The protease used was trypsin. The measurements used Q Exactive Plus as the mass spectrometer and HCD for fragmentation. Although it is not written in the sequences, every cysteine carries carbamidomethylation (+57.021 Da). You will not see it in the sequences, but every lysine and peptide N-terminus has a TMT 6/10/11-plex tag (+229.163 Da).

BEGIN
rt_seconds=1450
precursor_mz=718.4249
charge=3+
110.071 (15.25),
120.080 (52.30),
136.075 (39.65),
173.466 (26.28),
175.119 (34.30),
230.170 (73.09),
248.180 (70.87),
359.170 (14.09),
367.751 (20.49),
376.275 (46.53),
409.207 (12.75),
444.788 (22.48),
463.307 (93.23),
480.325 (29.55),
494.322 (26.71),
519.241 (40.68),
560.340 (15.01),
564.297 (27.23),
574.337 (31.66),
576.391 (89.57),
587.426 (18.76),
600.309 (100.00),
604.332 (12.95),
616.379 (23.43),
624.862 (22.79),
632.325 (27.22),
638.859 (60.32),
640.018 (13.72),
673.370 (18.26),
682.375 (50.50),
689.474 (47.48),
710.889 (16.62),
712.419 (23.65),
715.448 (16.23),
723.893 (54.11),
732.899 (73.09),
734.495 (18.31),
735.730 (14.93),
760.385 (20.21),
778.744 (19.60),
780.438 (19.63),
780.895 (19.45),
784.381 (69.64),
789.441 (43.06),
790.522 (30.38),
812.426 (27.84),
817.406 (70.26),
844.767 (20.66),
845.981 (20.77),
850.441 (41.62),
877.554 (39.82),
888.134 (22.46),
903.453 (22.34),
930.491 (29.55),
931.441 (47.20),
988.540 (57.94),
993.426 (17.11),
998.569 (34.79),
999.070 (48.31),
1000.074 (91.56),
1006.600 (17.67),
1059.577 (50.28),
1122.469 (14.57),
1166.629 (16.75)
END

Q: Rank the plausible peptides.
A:
- KFPGVCESTLLSK (confidence 0.99)

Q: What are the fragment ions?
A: 120.080 [imm(F)], 230.170 [intact tag], 367.751 [b2++], 376.275 [y1], 444.788 [b4++], 463.307 [y2], 494.322 [b5++], 574.337 [b6++], 576.391 [y3], 587.426 [b1], 638.859 [b7++], 673.370 [b8-H2O++], 682.375 [b8++], 689.474 [y4], 712.419 [precursor-H2O+++], 723.893 [b9-H2O++], 732.899 [b9++], 734.495 [b2], 780.438 [b10-H2O++], 789.441 [b10++], 790.522 [y5], 845.981 [b11++], 877.554 [y6], 1006.600 [y7], 1166.629 [y8]
Apparently also in the isolation window: GYNYGFVEYDDPGAAER [z=3] - 175.119 [y1], 564.297 [b3], 600.309 [y6], 784.381 [b5], 993.426 [y9], 1122.469 [y10]